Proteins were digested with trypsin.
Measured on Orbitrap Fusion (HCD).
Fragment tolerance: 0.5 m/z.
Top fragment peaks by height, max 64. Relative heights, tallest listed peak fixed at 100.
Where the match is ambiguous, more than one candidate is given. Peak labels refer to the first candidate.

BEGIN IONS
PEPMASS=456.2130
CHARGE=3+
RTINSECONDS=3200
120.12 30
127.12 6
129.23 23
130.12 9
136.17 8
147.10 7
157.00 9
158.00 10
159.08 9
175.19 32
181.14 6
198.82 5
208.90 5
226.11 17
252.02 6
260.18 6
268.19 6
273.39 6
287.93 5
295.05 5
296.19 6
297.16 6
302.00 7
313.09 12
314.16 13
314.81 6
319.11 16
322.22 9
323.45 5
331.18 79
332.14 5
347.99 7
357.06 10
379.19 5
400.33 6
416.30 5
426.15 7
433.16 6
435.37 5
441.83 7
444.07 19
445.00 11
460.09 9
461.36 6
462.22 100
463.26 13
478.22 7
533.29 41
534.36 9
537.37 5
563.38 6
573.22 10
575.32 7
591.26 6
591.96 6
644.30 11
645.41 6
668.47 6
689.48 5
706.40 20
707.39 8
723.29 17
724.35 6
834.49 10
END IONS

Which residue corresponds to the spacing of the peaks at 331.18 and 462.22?
The difference is 131.04, which corresponds to methionine (M), residue mass 131.04.

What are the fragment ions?
- 120.12: imm F
- 157.00: y1-H2O
- 158.00: y1-NH3
- 175.19: y1
- 314.16: y3-NH3
- 331.18: y3
- 357.06: b3
- 426.15: b4-H2O
- 462.22: y4
- 463.26: y4 isotope
- 533.29: y5
- 534.36: y5 isotope
- 573.22: b5-H2O
- 591.26: b5
- 644.30: y6-NH3
- 706.40: b6
- 707.39: b6 isotope
- 834.49: b7

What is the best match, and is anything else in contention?
MPQSFDQAMGVR (99%)